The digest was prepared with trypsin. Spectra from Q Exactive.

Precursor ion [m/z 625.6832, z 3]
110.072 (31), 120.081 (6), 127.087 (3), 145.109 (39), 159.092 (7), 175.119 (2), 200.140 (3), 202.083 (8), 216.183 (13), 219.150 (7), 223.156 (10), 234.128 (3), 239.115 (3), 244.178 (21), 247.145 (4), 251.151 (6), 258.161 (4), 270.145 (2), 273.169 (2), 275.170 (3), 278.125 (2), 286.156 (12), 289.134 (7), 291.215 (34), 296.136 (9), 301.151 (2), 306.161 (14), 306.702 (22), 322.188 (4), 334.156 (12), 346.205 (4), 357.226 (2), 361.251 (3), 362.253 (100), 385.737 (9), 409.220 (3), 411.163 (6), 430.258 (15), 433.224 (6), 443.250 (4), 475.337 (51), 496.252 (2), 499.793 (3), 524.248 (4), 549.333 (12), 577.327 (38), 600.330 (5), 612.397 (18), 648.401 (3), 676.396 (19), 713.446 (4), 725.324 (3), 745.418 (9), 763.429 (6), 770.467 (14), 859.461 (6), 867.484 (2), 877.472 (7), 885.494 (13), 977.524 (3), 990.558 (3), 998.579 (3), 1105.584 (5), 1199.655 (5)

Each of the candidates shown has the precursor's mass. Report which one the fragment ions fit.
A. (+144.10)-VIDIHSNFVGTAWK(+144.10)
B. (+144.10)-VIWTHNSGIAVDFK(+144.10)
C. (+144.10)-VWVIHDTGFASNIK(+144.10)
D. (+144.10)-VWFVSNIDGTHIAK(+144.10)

Option: D; peptide: (+144.10)-VWFVSNIDGTHIAK(+144.10). Number of matched b and y ions: 2 for A, 2 for B, 5 for C and 23 for D.

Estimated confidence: almost certain, 99%
Explained peaks: 110.072 [immonium H], 120.081 [immonium F], 145.109 [intact tag], 159.092 [immonium W], 202.083 [SN internal], 216.183 [a1], 219.150 [FV-CO internal], 223.156 [HI-CO internal], 239.115 [TH internal], 244.178 [b1], 247.145 [FV internal], 251.151 [HI internal], 278.125 [GTH-H2O internal], 291.215 [y1], 296.136 [GTH internal], 301.151 [VSN internal], 306.161 [WF-CO internal], 306.702 [y4 2+], 322.188 [HIA internal], 334.156 [WF internal], 357.226 [y5 2+], 362.253 [y2], 385.737 [y6 2+], 409.220 [GTHI internal], 411.163 [DGTH internal], 430.258 [b2], 433.224 [WFV internal], 443.250 [y7 2+], 475.337 [y3], 499.793 [y8 2+], 549.333 [a3], 577.327 [b3], 600.330 [y10 2+], 612.397 [y4], 648.401 [a4], 676.396 [b4], 713.446 [y5], 745.418 [b5-H2O], 763.429 [b5], 770.467 [y6], 859.461 [b6-H2O], 867.484 [y7-H2O], 877.472 [b6], 885.494 [y7], 990.558 [b7], 998.579 [y8], 1105.584 [b8], 1199.655 [y10]